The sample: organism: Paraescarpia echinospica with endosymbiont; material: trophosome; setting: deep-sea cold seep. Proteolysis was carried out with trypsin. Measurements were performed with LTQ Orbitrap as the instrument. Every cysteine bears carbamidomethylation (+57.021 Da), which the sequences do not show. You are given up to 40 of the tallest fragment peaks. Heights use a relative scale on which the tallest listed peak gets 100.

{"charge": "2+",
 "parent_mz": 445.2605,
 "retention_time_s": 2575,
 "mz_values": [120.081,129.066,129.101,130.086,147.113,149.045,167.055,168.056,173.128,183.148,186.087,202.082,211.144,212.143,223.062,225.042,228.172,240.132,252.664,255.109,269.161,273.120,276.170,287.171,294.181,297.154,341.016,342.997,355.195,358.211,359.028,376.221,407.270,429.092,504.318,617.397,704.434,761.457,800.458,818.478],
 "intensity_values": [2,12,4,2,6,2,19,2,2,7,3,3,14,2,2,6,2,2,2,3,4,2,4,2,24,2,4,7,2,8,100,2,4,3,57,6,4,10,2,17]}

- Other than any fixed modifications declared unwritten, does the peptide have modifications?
  No.

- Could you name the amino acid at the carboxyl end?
  The residue is lysine (K).

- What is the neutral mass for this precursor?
  The calculation (m/z − 1.00728) × 2 returns 888.506 Da.

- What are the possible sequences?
  AGGSLPLFK
Confidence: 99%
Also possible: n/a

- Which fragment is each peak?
  - imm F, 120.081
- b2, 129.066
- y1-18, 129.101
- y1-17, 130.086
- y1, 147.113
- internal-LP-28, 183.148
- b3, 186.087
- internal-GGS, 202.082
- internal-LP, 211.144
- y4^2, 252.664
- b4-18, 255.109
- b4, 273.120
- y2-18, 276.170
- y2, 294.181
- internal-GSLP, 355.195
- internal-PLF, 358.211
- y3, 407.270
- y4, 504.318
- y5, 617.397
- y6, 704.434
- y7, 761.457
- y8-18, 800.458
- y8, 818.478

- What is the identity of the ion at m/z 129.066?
  m/z 129.066 is labelled b2, which refers to the first 2 residues (AG), charge 1+.